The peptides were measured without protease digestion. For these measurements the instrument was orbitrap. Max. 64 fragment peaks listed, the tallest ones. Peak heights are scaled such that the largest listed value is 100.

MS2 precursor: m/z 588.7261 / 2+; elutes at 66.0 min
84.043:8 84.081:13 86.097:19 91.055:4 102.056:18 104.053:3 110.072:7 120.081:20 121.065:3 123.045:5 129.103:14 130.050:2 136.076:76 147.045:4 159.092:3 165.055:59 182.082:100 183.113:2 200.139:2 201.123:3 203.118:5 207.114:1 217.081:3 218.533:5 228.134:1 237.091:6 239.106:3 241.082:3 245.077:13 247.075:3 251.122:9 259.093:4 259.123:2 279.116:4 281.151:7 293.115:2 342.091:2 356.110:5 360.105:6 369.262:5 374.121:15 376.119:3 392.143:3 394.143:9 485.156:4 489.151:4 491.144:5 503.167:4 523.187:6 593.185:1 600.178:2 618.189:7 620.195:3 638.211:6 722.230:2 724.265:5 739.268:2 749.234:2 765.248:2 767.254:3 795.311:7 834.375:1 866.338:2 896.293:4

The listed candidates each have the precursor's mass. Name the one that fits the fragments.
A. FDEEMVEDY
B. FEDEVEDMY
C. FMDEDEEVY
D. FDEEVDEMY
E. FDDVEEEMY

Option C: FMDEDEEVY. Count of matched b and y ions: 2 for A, 2 for B, 8 for C, 2 for D and 1 for E.

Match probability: 99%
Ions assigned:
182.082  y1
136.076  imm(Y)
120.081  imm(F)
102.056  imm(E)
374.121  EDE internal
245.077  DE internal
394.143  b3
251.122  a2
84.043  imm(E-18)
281.151  y2
360.105  DED internal
638.211  b5
523.187  b4
356.110  EDE-18 internal
491.144  MDED internal
279.116  b2
259.093  EE internal
896.293  b7
767.254  b6
247.075  MD internal
104.053  imm(M)
241.082  EE-18 internal
620.195  b5-18
376.119  MDE internal
217.081  DE-28 internal
342.091  DED-18 internal